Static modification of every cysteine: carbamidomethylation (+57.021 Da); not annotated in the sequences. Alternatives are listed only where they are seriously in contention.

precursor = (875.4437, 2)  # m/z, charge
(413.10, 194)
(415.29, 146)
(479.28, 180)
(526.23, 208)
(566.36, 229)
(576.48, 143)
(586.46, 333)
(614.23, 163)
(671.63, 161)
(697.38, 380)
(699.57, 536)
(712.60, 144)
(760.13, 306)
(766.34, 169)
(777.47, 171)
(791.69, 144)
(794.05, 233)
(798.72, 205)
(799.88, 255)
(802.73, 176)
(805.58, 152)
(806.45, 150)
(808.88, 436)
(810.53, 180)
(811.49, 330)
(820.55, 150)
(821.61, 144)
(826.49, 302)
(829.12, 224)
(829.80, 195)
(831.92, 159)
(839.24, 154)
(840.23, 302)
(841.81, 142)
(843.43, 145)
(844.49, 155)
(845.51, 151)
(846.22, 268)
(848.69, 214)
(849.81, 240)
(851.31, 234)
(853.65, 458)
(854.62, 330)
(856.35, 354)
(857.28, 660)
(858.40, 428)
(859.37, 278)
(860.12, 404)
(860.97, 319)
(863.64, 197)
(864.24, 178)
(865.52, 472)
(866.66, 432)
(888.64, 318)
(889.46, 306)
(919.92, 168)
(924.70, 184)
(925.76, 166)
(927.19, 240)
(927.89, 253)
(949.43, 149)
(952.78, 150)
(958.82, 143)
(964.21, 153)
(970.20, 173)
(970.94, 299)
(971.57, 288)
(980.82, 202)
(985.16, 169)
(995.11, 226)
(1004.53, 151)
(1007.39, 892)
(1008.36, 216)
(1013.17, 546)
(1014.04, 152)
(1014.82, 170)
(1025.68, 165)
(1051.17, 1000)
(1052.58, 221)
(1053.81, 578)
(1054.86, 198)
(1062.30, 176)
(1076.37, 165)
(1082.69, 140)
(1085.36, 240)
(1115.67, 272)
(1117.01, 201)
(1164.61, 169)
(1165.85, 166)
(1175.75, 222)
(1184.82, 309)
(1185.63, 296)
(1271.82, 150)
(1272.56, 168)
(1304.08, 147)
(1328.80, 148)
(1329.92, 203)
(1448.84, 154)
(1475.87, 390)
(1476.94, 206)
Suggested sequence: GVICRLPQEMSGFQK, very high, 99%
Mods: only the fixed ones; Monoisotopic mass: 1748.8702 Da; Backbone bonds with an ion: 8 of 14; Residues whose order the peaks leave open: G1-R5, P7-Q8, Q14-K15
Fragment assignments: y4 = 479.28 | y5 = 566.36 | b5 = 586.46 | a6 = 671.63 | y6 = 697.38 | b6 = 699.57 | y7 = 826.49 | b8 = 924.70 | b9 = 1053.81 | b9+i = 1054.86 | y10 = 1164.61 | b10 = 1184.82 | b11 = 1271.82 | b12 = 1328.80 | b13 = 1475.87 | b13+i = 1476.94

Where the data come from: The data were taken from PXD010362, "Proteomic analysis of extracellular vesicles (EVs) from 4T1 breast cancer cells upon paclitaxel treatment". Species: Mus musculus. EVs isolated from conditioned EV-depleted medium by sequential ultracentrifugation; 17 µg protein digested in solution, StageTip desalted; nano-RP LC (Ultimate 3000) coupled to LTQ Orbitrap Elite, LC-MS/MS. Sample details: strain: 4T1; material: extracellular vesicles; treatment: paclitaxel; time: 72 h; medium: EV-depleted medium with 5% FBS. Data were collected on LTQ Orbitrap Elite. Fragments were measured at unit resolution, so match them within 0.5 m/z.